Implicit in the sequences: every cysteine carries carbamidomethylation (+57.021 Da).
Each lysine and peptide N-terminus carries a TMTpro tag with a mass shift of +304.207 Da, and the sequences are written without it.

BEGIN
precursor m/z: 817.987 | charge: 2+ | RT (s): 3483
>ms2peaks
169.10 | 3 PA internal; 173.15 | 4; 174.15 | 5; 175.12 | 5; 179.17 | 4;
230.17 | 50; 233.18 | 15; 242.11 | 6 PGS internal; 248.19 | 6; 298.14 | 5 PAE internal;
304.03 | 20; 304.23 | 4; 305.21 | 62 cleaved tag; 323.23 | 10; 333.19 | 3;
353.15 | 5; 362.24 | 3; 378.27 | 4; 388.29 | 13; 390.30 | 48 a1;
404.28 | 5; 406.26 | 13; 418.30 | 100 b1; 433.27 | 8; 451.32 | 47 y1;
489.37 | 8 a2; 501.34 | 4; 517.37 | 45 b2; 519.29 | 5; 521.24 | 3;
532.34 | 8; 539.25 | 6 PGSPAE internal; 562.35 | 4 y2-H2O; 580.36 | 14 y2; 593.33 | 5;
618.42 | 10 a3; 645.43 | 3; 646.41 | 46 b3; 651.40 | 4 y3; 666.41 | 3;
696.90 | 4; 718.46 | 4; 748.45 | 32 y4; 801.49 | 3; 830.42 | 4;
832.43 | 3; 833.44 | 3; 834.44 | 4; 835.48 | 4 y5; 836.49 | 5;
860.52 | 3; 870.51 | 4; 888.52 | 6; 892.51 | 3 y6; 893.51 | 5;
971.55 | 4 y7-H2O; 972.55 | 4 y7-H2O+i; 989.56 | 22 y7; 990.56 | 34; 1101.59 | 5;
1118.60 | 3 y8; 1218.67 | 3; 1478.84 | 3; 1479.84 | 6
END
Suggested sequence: LVEPGSPAEK (prob. 0.99)
Modified residues: only the fixed ones
Backbone bonds with an ion: 9 of 9
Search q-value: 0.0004
Protein match: Na(+)/H(+) exchange regulatory cofactor NHE-RF1 (Nherf1, Q9JJ19)
Location: 41-50

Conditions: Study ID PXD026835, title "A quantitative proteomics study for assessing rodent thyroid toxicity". In terms of species, the sample is from Rattus norvegicus. Sample conditions: strain: Wistar (RjHan:WI), male; material: liver; fraction: 1. Peptides were generated by digestion with trypsin. MS2 spectra: HCD, acquired on Q Exactive HF.